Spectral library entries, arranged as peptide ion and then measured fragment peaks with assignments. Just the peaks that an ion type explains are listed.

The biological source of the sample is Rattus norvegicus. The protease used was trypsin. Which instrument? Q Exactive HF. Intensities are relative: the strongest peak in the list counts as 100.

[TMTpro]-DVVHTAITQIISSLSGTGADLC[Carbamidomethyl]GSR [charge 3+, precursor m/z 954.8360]
110.071|15 "immonium H"
175.119|14 "y1"
305.215|13 "tag ion"
592.288|30 "y5"
618.378|31 "b3"
755.438|34 "b4"
835.373|9 "y8"
838.475|28 "b5-18"
856.485|49 "b5"
909.512|48 "b6-18"
927.523|81 "b6"
993.443|33 "y10"
1012.613|17 "a7"
1040.608|57 "b7"
1080.473|54 "y11"
1123.644|57 "b8-18"
1141.657|30 "b8"
1193.557|18 "y12"
1241.720|10 "a9"
1251.703|52 "b9-18"
1269.713|100 "b9"
1280.591|26 "y13"
1354.804|10 "a10"
1367.624|70 "y14"
1382.798|59 "b10"
1480.706|48 "y15"
1495.885|16 "b11"
Assignment confidence: confident

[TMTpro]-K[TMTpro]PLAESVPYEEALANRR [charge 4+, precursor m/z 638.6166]
175.119|16 "y1"
305.214|7 "tag ion"
390.166|4 "int PYE"
411.224|4 "int PLAE"
683.397|4 "y6-17"
700.421|15 "y6"
709.521|10 "a1"
737.516|26 "b1"
812.437|5 "y7-17"
829.464|12 "y7"
941.480|7 "y8-17"
947.653|8 "b3"
1018.690|9 "b4"
1104.542|5 "y9-17"
1147.729|13 "b5"
1201.596|30 "y10-17"
1216.755|15 "b6-18"
1218.622|53 "y10"
1234.765|31 "b6"
1305.839|7 "a7"
1315.823|10 "b7-18"
1317.692|5 "y11"
1333.833|24 "b7"
1404.723|13 "y12"
1533.764|5 "y13"
1604.801|13 "y14"
1717.885|6 "y15"
1796.921|6 "y16-18"
1814.938|77 "y16"
2551.448|100 "parent"
Assignment confidence: confident

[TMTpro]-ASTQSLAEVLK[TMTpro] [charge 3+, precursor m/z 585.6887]
305.214|10 "tag ion"
376.251|4 "b1"
388.252|6 "y4-17^2+"
451.320|100 "y1"
463.284|5 "b2"
546.321|4 "b3-18"
564.332|8 "b3"
564.404|42 "y2"
663.473|11 "y3"
674.379|7 "b4-18"
692.390|17 "b4"
751.428|3 "a5"
761.411|55 "b5-18"
779.422|43 "b5"
792.515|7 "y4"
863.553|4 "y5"
874.495|16 "b6-18"
892.506|10 "b6"
963.544|9 "b7"
1092.586|6 "b8"
Assignment confidence: confident

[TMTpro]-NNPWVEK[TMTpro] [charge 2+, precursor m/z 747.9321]
159.092|1 "immonium W"
256.145|1 "int PW-28"
284.139|2 "int PW"
305.214|7 "tag ion"
383.208|1 "int PWV"
391.262|3 "a1"
398.183|2 "int NPW"
419.257|15 "b1"
451.320|16 "y1"
505.305|9 "a2"
512.251|1 "int PWVE"
516.273|2 "b2-17"
533.300|33 "b2"
562.352|3 "y2-18"
580.362|23 "y2"
630.353|5 "b3"
679.431|17 "y3"
738.926|2 "parent-18^2+"
788.437|13 "a4"
799.405|3 "b4-17"
816.432|19 "b4"
865.510|8 "y4"
887.505|5 "a5"
898.475|3 "b5-17"
915.501|18 "b5"
944.554|2 "y5-18"
962.563|42 "y5"
1016.551|1 "a6"
1027.515|2 "b6-17"
1044.543|14 "b6"
1059.580|1 "y6-17"
1076.607|9 "y6"
1494.855|100 "parent"
Assignment confidence: confident

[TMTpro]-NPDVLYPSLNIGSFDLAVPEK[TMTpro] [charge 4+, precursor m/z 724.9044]
120.081|2 "immonium F"
136.076|26 "immonium Y"
167.081|1 "int PS-18"
185.092|2 "int PS"
199.108|3 "int PE-28"
200.139|1 "int LN-28"
213.087|1 "int PD"
227.103|2 "int PE"
228.134|2 "int LN"
263.103|1 "int FD"
280.166|2 "int PSL-18"
298.176|1 "int PSL"
305.214|2 "tag ion"
350.135|1 "int SFD"
407.156|2 "int GSFD"
412.219|8 "int PSLN"
419.257|13 "b1"
451.320|14 "y1"
525.303|6 "int PSLNI"
562.352|1 "y2-18"
580.362|11 "y2"
631.337|37 "b3"
659.406|1 "y3-18"
677.415|100 "y3"
702.410|3 "a4"
730.405|52 "b4"
776.483|8 "y4"
815.495|2 "a5"
843.489|51 "b5"
847.520|3 "y5"
978.558|4 "a6"
1006.553|31 "b6"
1285.708|1 "b9-18"
1366.755|1 "y10"
1417.762|1 "b10"
1530.847|3 "b11"
Assignment confidence: confident

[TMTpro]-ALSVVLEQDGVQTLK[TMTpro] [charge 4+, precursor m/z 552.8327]
185.165|4 "int VL-28"
187.144|6 "int TL-28"
212.103|6 "int QT-18"
213.160|4 "int VL"
215.139|5 "int TL"
230.113|3 "int QT"
243.134|7 "int LE"
244.093|5 "int QD"
272.124|4 "int DGV"
301.114|6 "int QDG"
305.214|8 "tag ion"
348.257|4 "a1"
371.189|5 "int LEQ"
376.251|12 "b1"
400.183|4 "int QDGV"
451.320|99 "y1"
489.336|17 "b2"
548.373|10 "a3"
558.357|41 "b3-18"
564.404|41 "y2"
576.368|59 "b3"
647.441|14 "y3-18"
657.425|31 "b4-18"
665.452|39 "y3"
675.436|100 "b4"
774.504|79 "b5"
776.484|12 "y4-17"
793.510|17 "y4"
887.588|19 "b6"
949.601|4 "y6"
1016.631|11 "b7"
1046.613|3 "y7-18"
1064.627|3 "y7"
Assignment confidence: confident